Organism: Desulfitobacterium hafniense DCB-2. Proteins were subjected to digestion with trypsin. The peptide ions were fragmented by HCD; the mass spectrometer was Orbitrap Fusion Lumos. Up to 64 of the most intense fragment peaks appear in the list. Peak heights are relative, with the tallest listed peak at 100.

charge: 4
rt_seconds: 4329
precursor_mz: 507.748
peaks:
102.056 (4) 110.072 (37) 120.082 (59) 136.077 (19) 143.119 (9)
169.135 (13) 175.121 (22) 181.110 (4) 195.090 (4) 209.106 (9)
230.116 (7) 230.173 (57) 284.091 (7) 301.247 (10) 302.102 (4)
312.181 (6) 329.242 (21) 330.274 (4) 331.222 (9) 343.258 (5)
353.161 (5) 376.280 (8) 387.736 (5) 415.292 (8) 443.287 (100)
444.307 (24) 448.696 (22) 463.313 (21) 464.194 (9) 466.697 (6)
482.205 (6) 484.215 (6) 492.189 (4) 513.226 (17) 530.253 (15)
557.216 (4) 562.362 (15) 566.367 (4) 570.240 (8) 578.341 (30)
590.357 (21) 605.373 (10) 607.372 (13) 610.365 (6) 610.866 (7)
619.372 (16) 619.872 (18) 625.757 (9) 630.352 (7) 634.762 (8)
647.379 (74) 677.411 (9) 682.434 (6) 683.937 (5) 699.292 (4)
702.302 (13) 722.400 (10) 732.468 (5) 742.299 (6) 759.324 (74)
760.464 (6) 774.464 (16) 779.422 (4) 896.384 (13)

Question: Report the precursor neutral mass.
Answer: The calculation (m/z − 1.00728) × 4 returns 2026.963 Da.

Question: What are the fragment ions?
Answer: 443.287: b2 | 647.379: b4 | 759.324: y6 | 120.082: imm(F) | 230.173: cleaved tag | 110.072: imm(H) | 175.121: y1 | 448.696: y7 2+ | 590.357: b3 | 329.242: b1 | 513.226: y3-NH3 | 562.362: a3 | 530.253: y3 | 702.302: y5 | 896.384: y7 | 301.247: a1 | 625.757: y11-H2O 2+ | 209.106: internal AH | 634.762: y11 2+ | 570.240: y10 2+ | 415.292: a2 | 284.091: internal EGD-H2O | 630.352: b4-NH3 | 484.215: y8 2+ | 760.464: b5 | 312.181: y2 | 742.299: y6-NH3 | 732.468: a5 | 302.102: internal EGD | 181.110: internal AH-CO | 102.056: imm(E) | 195.090: internal HG

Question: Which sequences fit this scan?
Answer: [TMT6plex]-VNFGIEGDAHGGDW[Dioxidation]HR
Probability correct: 0.90

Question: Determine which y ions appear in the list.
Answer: y1, y2, y3, y5, y6, y7, y8, y10 and y11.

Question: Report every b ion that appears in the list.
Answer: b1, b2, b3, b4 and b5.